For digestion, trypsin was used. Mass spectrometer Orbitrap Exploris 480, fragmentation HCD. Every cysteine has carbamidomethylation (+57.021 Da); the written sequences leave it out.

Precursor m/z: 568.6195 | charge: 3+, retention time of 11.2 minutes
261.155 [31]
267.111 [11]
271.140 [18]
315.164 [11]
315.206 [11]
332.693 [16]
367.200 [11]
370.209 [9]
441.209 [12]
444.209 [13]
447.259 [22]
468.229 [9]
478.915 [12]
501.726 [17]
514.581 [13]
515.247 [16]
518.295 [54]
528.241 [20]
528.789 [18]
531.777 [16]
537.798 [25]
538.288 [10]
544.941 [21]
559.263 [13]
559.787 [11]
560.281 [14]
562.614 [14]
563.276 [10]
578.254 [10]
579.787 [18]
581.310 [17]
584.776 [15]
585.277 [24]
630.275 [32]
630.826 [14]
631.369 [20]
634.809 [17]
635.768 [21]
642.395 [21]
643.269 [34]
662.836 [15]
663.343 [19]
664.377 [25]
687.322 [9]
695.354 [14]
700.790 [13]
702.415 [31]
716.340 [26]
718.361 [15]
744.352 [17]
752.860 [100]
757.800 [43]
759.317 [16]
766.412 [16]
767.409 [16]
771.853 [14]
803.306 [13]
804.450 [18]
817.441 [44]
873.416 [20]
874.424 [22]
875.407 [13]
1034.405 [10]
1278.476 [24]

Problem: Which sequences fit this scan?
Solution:
1. AKDEADEKDAIASVNK	very high

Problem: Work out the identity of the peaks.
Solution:
y(2)	261.155
y(4)	447.259
y(5)	518.295
y(7)	702.415
y(8)	817.441
y(10)++	537.798
y(12)++	630.826
y(13)++	695.354
y(14)++	752.860
y(15)+++	544.941
b(3)	315.164
b(4)	444.209
b(5)	515.247
b(6)	630.275
b(7)	759.317
b(9)++	501.726
y(10)-H2O++	528.789
y(14)-NH3++	744.352
b(10)-H2O++	528.241
b(11)-H2O++	584.776
b(11)-NH3++	585.277
prec-H2O+++	562.614